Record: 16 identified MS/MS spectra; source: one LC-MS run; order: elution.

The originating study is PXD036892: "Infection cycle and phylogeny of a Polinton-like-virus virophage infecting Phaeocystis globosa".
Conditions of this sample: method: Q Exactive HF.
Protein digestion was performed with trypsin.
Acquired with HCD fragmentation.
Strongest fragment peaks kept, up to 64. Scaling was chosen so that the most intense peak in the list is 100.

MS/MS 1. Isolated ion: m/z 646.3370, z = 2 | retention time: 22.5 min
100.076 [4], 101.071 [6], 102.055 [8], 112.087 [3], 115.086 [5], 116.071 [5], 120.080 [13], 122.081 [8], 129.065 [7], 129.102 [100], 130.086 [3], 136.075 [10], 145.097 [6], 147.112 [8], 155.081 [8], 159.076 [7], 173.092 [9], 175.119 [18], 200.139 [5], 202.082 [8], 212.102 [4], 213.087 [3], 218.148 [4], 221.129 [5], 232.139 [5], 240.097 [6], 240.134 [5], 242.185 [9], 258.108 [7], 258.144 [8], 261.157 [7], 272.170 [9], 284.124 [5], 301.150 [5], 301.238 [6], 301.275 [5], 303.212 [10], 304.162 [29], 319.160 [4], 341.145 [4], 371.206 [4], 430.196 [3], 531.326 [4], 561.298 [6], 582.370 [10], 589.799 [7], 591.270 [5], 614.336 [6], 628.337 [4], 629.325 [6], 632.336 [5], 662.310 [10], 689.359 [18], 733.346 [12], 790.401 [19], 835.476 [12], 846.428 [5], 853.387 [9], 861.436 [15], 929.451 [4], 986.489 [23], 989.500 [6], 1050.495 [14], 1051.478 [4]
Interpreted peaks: 175.119 is y1, 304.162 is y2, 591.270 is y5, 662.310 is y6, 733.346 is y7, 846.428 is y8, 1050.495 is y10, 589.799 is y11 2+, 242.185 is b2, 986.489 is y10-CH4SO, 614.336 is precursor-CH4SO 2+, 102.055 is imm(E), 112.087 is imm(R-NH3)
Candidate sequences:
- LKGM(ox)LAAATDER (confident, 99%)
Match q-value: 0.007; Precursor neutral mass: 1290.659 Da

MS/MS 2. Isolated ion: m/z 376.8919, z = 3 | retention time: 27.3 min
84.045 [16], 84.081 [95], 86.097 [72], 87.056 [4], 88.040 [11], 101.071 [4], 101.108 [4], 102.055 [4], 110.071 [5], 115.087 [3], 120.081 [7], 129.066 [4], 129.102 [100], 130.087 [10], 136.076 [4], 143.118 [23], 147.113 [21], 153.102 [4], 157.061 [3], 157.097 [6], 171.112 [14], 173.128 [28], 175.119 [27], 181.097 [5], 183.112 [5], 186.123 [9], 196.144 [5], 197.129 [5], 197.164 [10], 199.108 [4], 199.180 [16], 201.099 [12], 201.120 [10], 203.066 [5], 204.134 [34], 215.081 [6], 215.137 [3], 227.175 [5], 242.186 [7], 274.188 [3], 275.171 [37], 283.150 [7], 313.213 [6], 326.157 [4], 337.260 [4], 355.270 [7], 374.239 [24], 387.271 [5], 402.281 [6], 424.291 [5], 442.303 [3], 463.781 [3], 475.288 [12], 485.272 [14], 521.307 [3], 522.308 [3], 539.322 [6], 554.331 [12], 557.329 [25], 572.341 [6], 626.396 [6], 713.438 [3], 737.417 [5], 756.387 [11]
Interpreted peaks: 147.113 is y1, 204.134 is y2, 275.171 is y3, 374.239 is y4, 242.186 is b2, 355.270 is b3, 129.102 is y1-H2O, 130.087 is y1-NH3, 186.123 is y2-H2O, 756.387 is y8-H2O, 337.260 is b3-H2O, 737.417 is b7-H2O, 101.108 is a1, 84.081 is imm(K-NH3), 86.097 is imm(L/I), 88.040 is imm(D)
Candidate sequences:
- KLLTDPSVAGK (confident, 99%)
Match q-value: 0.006; Precursor neutral mass: 1127.654 Da

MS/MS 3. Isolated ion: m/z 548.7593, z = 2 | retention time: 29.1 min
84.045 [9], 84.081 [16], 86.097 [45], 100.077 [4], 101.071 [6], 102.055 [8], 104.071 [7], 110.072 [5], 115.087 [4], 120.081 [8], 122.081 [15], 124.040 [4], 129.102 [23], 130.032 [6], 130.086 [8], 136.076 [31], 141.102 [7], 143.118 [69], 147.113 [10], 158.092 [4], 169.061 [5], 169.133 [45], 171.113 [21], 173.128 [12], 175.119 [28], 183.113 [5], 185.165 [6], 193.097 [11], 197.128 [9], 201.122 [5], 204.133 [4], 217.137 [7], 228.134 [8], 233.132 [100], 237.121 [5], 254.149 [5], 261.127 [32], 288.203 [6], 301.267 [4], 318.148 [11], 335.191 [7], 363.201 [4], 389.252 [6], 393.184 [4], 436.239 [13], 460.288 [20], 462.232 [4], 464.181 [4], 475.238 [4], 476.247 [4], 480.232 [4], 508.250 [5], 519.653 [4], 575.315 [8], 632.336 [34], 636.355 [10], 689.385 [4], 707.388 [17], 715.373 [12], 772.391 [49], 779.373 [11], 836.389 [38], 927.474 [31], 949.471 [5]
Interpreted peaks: 175.119 is y1, 288.203 is y2, 389.252 is y3, 460.288 is y4, 575.315 is y5, 632.336 is y6, 779.373 is y7, 836.389 is y8, 949.471 is y9, 475.238 is y9 2+, 261.127 is b2, 318.148 is b3, 158.092 is y1-NH3, 715.373 is y7-CH4SO, 772.391 is y8-CH4SO, 197.128 is b2-CH4SO, 254.149 is b3-CH4SO, 233.132 is a2, 86.097 is imm(L/I)
Candidate sequences:
- M(ox)LGM(ox)GDATLR (confident, 99%)
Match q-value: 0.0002; Precursor neutral mass: 1095.504 Da

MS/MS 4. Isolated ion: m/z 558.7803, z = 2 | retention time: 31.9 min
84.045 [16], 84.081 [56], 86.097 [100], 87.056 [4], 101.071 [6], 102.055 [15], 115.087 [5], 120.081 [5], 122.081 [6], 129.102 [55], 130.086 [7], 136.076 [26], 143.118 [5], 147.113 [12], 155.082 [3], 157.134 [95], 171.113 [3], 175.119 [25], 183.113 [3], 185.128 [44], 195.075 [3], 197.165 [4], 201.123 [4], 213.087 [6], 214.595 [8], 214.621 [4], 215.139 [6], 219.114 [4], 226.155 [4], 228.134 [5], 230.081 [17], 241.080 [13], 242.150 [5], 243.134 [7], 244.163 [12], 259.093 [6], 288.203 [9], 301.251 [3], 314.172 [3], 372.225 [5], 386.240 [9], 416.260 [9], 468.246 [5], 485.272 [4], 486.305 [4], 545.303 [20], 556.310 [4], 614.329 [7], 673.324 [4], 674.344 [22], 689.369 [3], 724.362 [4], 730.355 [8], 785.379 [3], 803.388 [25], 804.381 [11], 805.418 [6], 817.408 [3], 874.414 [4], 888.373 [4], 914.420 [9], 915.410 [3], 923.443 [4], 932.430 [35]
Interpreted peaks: 175.119 is y1, 288.203 is y2, 416.260 is y3, 545.303 is y4, 674.344 is y5, 803.388 is y6, 932.430 is y7, 185.128 is b2, 314.172 is b3, 785.379 is y6-H2O, 914.420 is y7-H2O, 915.410 is y7-NH3, 157.134 is a2, 215.139 is internal-LE-CO, 241.080 is internal-EE-H2O, 242.150 is internal-QL, 243.134 is internal-LE, 259.093 is internal-EE, 84.045 is imm(E-H2O), 86.097 is imm(L/I), 101.071 is imm(Q), 102.055 is imm(E)
Candidate sequences:
- ALEEEEQLR (confident, 99%)
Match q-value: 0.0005; Precursor neutral mass: 1115.546 Da

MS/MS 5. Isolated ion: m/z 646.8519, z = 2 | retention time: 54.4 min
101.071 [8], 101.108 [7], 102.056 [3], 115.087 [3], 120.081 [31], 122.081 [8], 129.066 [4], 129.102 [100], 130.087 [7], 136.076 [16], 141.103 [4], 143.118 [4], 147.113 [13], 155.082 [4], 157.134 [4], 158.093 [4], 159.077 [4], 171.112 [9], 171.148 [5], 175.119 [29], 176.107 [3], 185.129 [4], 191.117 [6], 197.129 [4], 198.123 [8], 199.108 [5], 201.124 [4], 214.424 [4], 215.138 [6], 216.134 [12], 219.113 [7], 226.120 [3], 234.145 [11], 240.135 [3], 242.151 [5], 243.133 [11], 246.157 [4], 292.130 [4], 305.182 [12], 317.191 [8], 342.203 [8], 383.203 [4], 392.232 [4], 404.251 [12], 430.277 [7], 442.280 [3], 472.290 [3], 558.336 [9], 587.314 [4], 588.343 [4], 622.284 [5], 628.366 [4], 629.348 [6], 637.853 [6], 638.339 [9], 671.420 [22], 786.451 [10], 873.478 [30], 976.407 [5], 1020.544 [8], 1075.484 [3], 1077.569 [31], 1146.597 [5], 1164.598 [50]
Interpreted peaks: 175.119 is y1, 246.157 is y2, 317.191 is y3, 430.277 is y4, 558.336 is y5, 671.420 is y6, 786.451 is y7, 873.478 is y8, 1020.544 is y9, 1077.569 is y10, 1164.598 is y11, 216.134 is b2, 622.284 is b6, 158.093 is y1-NH3, 1146.597 is y11-H2O, 198.123 is b2-H2O, 199.108 is b2-NH3, 101.108 is a1, 637.853 is precursor-H2O 2+, 638.339 is precursor-NH3 2+, 157.134 is internal-IA-CO, 185.129 is internal-IA, 242.151 is internal-LQ, 292.130 is internal-SGF, 101.071 is imm(Q), 120.081 is imm(F)
Candidate sequences:
- KSGFSDLQIAAR (confident, 99%)
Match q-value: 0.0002; Precursor neutral mass: 1291.689 Da

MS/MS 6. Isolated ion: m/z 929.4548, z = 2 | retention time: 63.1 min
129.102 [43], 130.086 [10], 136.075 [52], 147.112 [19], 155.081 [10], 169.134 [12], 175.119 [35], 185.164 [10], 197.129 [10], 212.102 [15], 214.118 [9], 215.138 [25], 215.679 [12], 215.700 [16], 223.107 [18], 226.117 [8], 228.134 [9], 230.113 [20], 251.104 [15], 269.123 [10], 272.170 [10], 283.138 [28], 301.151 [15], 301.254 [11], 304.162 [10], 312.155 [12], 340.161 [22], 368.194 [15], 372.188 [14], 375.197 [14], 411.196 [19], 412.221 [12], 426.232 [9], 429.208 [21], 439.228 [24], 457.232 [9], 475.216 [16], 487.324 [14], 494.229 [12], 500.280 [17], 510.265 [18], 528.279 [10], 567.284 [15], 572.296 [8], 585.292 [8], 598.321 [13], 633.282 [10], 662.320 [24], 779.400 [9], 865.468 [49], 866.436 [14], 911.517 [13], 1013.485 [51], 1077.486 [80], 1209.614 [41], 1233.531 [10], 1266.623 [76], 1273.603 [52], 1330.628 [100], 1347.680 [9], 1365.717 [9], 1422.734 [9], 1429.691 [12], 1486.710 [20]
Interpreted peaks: 175.119 is y1, 304.162 is y2, 375.197 is y3, 633.282 is y5, 1077.486 is y9, 1273.603 is y11, 1330.628 is y12, 1429.691 is y13, 1486.710 is y14, 230.113 is b3, 301.151 is b4, 372.188 is b5, 429.208 is b6, 528.279 is b7, 585.292 is b8, 1013.485 is y9-CH4SO, 1209.614 is y11-CH4SO, 1266.623 is y12-CH4SO, 212.102 is b3-H2O, 283.138 is b4-H2O, 411.196 is b6-H2O, 510.265 is b7-H2O, 567.284 is b8-H2O, 500.280 is a7, 214.118 is internal-GVG, 228.134 is internal-AGV
Candidate sequences:
- AASAAGVGPVPM(ox)TVEEAER (confident, 99%)
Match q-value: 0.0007; Precursor neutral mass: 1856.895 Da

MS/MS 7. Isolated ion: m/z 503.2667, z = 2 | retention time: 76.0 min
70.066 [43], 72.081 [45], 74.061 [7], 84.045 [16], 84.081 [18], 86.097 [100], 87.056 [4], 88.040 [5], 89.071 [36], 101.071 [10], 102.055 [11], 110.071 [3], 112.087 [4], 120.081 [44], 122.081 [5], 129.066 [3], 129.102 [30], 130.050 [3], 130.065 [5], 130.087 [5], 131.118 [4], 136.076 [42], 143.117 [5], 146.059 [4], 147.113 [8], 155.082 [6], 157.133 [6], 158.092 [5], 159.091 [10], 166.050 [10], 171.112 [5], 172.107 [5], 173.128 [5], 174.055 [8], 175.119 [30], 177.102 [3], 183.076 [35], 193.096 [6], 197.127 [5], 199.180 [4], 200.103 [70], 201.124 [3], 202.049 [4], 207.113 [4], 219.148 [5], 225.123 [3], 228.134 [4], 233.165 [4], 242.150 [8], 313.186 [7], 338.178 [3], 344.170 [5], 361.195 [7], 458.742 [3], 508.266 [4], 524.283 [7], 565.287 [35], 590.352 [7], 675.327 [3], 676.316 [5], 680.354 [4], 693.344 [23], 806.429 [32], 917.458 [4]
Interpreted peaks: 175.119 is y1, 361.195 is y2, 508.266 is y3, 565.287 is y4, 693.344 is y5, 806.429 is y6, 200.103 is b2, 313.186 is b3, 158.092 is y1-NH3, 344.170 is y2-NH3, 676.316 is y5-NH3, 917.458 is y7-NH3, 183.076 is b2-NH3, 172.107 is a2, 242.150 is internal-QL, 84.045 is imm(Q-NH3), 86.097 is imm(L/I), 101.071 is imm(Q), 112.087 is imm(R-NH3), 120.081 is imm(F), 159.091 is imm(W)
Candidate sequences:
- AQLQGFWR (confident, 99%)
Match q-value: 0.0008; Precursor neutral mass: 1004.519 Da

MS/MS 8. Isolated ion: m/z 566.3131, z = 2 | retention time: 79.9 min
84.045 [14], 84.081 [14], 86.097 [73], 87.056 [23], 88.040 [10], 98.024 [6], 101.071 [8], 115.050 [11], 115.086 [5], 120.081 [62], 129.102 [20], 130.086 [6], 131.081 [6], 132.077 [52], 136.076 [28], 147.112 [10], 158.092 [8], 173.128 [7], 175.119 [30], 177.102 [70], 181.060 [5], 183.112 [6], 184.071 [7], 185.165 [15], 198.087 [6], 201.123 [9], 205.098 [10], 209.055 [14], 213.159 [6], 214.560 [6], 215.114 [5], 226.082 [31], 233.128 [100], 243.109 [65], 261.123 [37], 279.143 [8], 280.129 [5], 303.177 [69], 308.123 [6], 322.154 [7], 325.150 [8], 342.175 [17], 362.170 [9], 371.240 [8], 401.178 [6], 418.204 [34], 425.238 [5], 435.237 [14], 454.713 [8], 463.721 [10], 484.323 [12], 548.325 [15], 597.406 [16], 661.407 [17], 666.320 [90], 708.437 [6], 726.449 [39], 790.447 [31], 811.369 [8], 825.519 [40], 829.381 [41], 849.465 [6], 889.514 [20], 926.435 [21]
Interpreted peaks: 175.119 is y1, 322.154 is y2, 435.237 is y3, 548.325 is y4, 661.407 is y5, 790.447 is y6, 889.514 is y7, 243.109 is b2, 342.175 is b3, 158.092 is y1-NH3, 371.240 is y3-CH4SO, 484.323 is y4-CH4SO, 597.406 is y5-CH4SO, 726.449 is y6-CH4SO, 825.519 is y7-CH4SO, 226.082 is b2-NH3, 325.150 is b3-NH3, 87.056 is a1, 215.114 is a2, 84.045 is imm(E-H2O), 86.097 is imm(L/I), 101.071 is imm(Q)
Candidate sequences:
- NQVELLLM(ox)R (confident, 99%)
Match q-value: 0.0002; Precursor neutral mass: 1130.612 Da

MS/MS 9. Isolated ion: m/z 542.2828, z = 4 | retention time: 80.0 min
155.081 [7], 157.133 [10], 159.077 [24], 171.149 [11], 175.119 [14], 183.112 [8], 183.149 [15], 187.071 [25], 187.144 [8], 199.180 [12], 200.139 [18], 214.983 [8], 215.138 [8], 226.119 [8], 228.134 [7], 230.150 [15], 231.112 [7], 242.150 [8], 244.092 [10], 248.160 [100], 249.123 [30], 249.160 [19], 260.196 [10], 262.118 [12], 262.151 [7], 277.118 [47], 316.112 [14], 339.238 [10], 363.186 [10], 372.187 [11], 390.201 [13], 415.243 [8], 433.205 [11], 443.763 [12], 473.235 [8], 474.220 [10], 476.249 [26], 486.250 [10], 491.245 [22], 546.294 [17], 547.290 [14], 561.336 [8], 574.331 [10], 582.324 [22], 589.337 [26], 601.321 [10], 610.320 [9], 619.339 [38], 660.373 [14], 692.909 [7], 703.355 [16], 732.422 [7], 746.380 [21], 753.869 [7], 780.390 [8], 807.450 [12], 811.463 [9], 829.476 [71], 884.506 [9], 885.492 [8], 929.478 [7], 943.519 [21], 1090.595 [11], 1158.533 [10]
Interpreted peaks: 248.160 is y2, 363.186 is y3, 491.245 is y4, 619.339 is y5, 732.422 is y6, 829.476 is y7, 415.243 is y7 2+, 943.519 is y8, 1090.595 is y9, 610.320 is y10 2+, 703.355 is y12 2+, 753.869 is y13 2+, 200.139 is b2, 476.249 is b4, 589.337 is b5, 660.373 is b6, 230.150 is y2-H2O, 473.235 is y4-H2O, 474.220 is y4-NH3, 601.321 is y5-H2O, 811.463 is y7-H2O, 780.390 is y14-H2O 2+, 183.112 is b2-NH3, 929.478 is b9-H2O, 561.336 is a5, 159.077 is internal-TG, 187.071 is internal-GE, 244.092 is internal-QD, 249.123 is internal-FE-CO, 262.118 is internal-FN, 277.118 is internal-FE, 316.112 is internal-GEE, 339.238 is internal-PIK, 372.187 is internal-KQD, 390.201 is internal-FEI, 582.324 is internal-PIKQD
Candidate sequences:
- AKFEIATGEEFNPIKQDTK (confident, 99%)
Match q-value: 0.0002; Precursor neutral mass: 2165.102 Da

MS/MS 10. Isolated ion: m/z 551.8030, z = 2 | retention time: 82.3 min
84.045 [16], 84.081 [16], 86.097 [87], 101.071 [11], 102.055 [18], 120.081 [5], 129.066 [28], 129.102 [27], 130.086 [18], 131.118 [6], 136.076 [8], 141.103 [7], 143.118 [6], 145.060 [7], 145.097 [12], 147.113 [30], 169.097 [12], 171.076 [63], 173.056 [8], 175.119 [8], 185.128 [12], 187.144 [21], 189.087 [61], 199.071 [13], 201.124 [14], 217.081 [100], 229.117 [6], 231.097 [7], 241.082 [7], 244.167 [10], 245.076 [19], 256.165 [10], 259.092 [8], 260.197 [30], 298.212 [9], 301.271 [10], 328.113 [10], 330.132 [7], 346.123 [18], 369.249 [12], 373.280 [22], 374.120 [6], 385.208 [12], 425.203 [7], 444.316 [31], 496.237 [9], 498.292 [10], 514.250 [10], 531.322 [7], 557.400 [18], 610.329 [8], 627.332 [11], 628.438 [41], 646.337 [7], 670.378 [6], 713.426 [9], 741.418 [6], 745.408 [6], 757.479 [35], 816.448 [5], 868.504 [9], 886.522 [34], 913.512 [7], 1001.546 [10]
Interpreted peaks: 147.113 is y1, 260.197 is y2, 373.280 is y3, 444.316 is y4, 557.400 is y5, 628.438 is y6, 757.479 is y7, 886.522 is y8, 1001.546 is y9, 217.081 is b2, 346.123 is b3, 129.102 is y1-H2O, 130.086 is y1-NH3, 868.504 is y8-H2O, 199.071 is b2-H2O, 328.113 is b3-H2O, 189.087 is a2, 185.128 is internal-AL, 231.097 is internal-EE-CO, 241.082 is internal-EE-H2O, 245.076 is internal-DE, 256.165 is internal-ALA, 259.092 is internal-EE, 298.212 is internal-LAL, 369.249 is internal-ALAL, 374.120 is internal-DEE, 385.208 is internal-EALA, 84.045 is imm(E-H2O), 84.081 is imm(K-NH3), 86.097 is imm(L/I), 102.055 is imm(E)
Candidate sequences:
- TDEEALALLK (confident, 99%)
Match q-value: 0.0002; Precursor neutral mass: 1101.591 Da

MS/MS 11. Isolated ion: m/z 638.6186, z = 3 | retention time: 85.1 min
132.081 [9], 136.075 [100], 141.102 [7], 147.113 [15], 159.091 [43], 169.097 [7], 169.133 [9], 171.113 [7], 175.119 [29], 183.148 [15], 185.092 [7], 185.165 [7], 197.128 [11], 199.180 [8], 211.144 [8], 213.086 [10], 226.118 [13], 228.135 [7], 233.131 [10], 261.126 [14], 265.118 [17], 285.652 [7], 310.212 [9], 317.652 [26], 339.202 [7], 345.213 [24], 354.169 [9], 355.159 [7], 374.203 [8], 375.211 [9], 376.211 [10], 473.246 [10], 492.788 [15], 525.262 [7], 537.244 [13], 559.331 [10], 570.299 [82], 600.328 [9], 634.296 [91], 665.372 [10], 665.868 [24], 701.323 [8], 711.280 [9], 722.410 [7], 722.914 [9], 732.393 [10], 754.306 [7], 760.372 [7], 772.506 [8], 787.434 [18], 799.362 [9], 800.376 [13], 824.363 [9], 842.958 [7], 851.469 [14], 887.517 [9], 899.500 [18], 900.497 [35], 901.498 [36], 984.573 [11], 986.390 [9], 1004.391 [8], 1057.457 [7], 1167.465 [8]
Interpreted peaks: 175.119 is y1, 537.244 is y5, 634.296 is y6, 317.652 is y6 2+, 754.306 is b6, 1167.465 is b9, 473.246 is y5-CH4SO, 570.299 is y6-CH4SO, 285.652 is y6-CH4SO 2+, 226.118 is b2-H2O, 986.390 is b8-H2O, 136.075 is imm(Y)
Candidate sequences:
- DKM(ox)DTFYSYIPGM(ox)ASR (probable, 90%)
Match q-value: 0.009; Precursor neutral mass: 1912.834 Da

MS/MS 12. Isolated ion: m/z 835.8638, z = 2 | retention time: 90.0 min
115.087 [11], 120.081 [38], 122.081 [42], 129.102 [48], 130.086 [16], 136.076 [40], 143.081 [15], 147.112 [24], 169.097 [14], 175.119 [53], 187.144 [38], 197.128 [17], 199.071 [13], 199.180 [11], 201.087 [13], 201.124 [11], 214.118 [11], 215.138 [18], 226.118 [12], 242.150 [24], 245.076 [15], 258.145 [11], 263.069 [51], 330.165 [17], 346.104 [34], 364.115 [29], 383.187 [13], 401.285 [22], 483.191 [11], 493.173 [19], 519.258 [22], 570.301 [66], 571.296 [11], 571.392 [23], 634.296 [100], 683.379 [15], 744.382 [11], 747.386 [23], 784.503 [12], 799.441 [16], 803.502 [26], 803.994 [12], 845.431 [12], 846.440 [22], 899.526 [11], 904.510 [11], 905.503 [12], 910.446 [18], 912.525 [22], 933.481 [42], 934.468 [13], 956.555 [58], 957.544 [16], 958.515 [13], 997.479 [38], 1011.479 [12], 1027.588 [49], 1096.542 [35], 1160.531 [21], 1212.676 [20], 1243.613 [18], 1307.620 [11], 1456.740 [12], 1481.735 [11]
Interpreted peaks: 175.119 is y1, 634.296 is y6, 747.386 is y7, 910.446 is y8, 997.479 is y9, 1160.531 is y10, 1307.620 is y11, 263.069 is b2, 364.115 is b3, 570.301 is y6-CH4SO, 683.379 is y7-CH4SO, 846.440 is y8-CH4SO, 933.481 is y9-CH4SO, 1096.542 is y10-CH4SO, 1243.613 is y11-CH4SO, 199.071 is b2-CH4SO, 346.104 is b3-H2O, 493.173 is b4-H2O, 120.081 is imm(F), 136.076 is imm(Y)
Candidate sequences:
- M(ox)DTFYSYIPGM(ox)ASR (confident, 99%)
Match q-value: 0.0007; Precursor neutral mass: 1669.713 Da
Likely also present: TLDEGQAGDNVGILIR, 2+, precursor 835.94. Ions: 215.138 is b2, 330.165 is b3, 401.285 is y3, 571.392 is y5, 784.503 is y7, 899.526 is y8, 956.555 is y9, 1027.588 is y10, 1212.676 is y12, 1456.740 is y14

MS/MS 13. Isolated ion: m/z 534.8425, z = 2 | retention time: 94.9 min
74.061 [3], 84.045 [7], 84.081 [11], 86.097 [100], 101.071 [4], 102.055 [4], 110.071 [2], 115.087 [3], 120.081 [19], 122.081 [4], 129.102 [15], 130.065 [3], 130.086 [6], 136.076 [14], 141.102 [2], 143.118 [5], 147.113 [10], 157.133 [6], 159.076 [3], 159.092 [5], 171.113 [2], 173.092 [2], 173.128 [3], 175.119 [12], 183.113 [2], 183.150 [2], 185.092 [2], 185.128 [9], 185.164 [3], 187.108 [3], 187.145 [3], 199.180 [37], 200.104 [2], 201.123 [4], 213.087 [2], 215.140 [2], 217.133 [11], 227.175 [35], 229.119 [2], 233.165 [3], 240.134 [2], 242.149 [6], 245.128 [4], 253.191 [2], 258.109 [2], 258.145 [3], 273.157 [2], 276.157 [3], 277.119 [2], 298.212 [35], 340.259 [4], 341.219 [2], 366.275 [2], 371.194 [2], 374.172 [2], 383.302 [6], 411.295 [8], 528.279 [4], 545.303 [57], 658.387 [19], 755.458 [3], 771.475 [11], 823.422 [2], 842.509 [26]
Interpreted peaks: 175.119 is y1, 545.303 is y5, 273.157 is y5 2+, 658.387 is y6, 771.475 is y7, 842.509 is y8, 227.175 is b2, 298.212 is b3, 411.295 is b4, 528.279 is y5-NH3, 199.180 is a2, 383.302 is a4, 157.133 is internal-LA-CO, 185.092 is internal-PS, 185.128 is internal-LA, 187.108 is internal-SV, 371.194 is internal-PSSV, 86.097 is imm(L/I)
Candidate sequences:
- LLALLPSSVR (confident, 99%)
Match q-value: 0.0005; Precursor neutral mass: 1067.670 Da

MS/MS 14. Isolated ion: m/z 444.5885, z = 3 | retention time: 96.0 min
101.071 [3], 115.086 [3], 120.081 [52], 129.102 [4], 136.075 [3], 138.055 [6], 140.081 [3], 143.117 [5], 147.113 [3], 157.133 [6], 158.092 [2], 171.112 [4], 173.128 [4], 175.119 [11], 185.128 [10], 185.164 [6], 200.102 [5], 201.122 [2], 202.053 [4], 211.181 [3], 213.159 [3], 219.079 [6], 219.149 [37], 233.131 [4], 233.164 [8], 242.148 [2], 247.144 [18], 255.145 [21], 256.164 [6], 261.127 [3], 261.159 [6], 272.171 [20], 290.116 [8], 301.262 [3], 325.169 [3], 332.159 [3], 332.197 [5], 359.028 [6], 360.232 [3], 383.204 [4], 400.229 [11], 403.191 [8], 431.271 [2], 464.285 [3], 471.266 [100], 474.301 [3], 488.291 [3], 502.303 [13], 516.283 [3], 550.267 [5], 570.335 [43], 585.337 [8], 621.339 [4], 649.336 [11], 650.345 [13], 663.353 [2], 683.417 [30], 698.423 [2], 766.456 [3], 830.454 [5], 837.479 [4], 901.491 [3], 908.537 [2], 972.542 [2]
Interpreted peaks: 175.119 is y1, 272.171 is y2, 400.229 is y3, 471.266 is y4, 570.335 is y5, 683.417 is y6, 830.454 is y7, 901.491 is y8, 247.144 is b2, 502.303 is b5, 649.336 is b6, 158.092 is y1-NH3, 255.145 is y2-NH3, 383.204 is y3-NH3, 766.456 is y7-CH4SO, 585.337 is b6-CH4SO, 698.423 is b7-CH4SO, 219.149 is a2, 621.339 is a6, 143.117 is internal-VA-CO, 157.133 is internal-LA-CO, 171.112 is internal-VA, 185.128 is internal-LA, 185.164 is internal-LV-CO, 200.102 is internal-AQ, 213.159 is internal-LV, 219.079 is internal-AM(ox), 233.131 is internal-M(ox)L-CO, 233.164 is internal-FL-CO, 256.164 is internal-LAA, 261.127 is internal-M(ox)L, 261.159 is internal-FL, 290.116 is internal-AAM(ox), 332.197 is internal-FLA, 101.071 is imm(Q), 120.081 is imm(F)
Candidate sequences:
- VFLAAM(ox)LVAQPR (confident, 99%)
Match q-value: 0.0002; Precursor neutral mass: 1330.744 Da

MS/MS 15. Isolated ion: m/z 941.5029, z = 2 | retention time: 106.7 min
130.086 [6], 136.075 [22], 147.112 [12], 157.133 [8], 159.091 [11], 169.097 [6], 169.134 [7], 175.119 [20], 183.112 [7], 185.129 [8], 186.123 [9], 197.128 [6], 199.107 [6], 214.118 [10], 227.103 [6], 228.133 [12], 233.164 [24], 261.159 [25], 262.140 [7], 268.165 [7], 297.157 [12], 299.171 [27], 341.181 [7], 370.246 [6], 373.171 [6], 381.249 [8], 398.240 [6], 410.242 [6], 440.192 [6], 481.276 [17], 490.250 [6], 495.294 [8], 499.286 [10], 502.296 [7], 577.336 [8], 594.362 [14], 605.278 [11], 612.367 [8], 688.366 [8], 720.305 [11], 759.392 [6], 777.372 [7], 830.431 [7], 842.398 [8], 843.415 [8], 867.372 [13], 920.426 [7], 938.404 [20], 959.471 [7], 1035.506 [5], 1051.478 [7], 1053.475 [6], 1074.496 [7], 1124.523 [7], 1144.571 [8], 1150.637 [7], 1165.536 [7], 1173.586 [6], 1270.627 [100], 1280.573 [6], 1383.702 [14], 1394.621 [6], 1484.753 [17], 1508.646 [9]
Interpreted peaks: 147.112 is y1, 502.296 is y6, 688.366 is y8, 759.392 is y9, 830.431 is y10, 959.471 is y11, 1074.496 is y12, 1173.586 is y13, 1270.627 is y14, 1383.702 is y15, 1484.753 is y16, 185.129 is b2, 299.171 is b3, 398.240 is b4, 499.286 is b5, 612.367 is b6, 130.086 is y1-NH3, 481.276 is b5-H2O, 594.362 is b6-H2O, 157.133 is a2, 370.246 is a4, 169.134 is internal-PV-CO, 186.123 is internal-NV-CO, 197.128 is internal-PV, 214.118 is internal-NV, 228.133 is internal-LN
Candidate sequences:
- ALNVTLPVDEAAGEAAAAAK (confident, 99%)
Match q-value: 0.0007; Precursor neutral mass: 1880.991 Da

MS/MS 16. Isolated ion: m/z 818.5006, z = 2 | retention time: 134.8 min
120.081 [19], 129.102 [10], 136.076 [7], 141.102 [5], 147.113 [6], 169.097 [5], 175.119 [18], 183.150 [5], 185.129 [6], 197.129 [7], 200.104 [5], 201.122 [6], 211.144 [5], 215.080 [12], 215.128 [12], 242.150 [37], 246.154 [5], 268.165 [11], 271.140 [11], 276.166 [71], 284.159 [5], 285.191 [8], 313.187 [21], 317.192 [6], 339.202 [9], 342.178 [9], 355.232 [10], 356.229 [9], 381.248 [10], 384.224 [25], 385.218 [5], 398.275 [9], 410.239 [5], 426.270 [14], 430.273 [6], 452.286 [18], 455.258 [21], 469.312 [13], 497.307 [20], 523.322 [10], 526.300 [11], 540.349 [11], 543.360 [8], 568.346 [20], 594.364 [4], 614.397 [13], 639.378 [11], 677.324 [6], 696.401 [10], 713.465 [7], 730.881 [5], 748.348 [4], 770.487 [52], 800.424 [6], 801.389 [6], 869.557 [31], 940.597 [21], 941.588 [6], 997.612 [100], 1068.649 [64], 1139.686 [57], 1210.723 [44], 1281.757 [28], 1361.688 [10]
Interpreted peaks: 175.119 is y1, 246.154 is y2, 317.192 is y3, 430.273 is y4, 543.360 is y5, 614.397 is y6, 713.465 is y7, 770.487 is y8, 869.557 is y9, 940.597 is y10, 997.612 is y11, 1068.649 is y12, 1139.686 is y13, 1210.723 is y14, 1281.757 is y15, 242.150 is b3, 355.232 is b4, 426.270 is b5, 497.307 is b6, 568.346 is b7, 639.378 is b8, 696.401 is b9, 398.275 is a5, 469.312 is a6, 540.349 is a7, 185.129 is internal-AL, 200.104 is internal-AAG, 271.140 is internal-AAAG
Candidate sequences:
- GALLAAAAGAVGVALLAAR (confident, 99%)
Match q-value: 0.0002; Precursor neutral mass: 1634.987 Da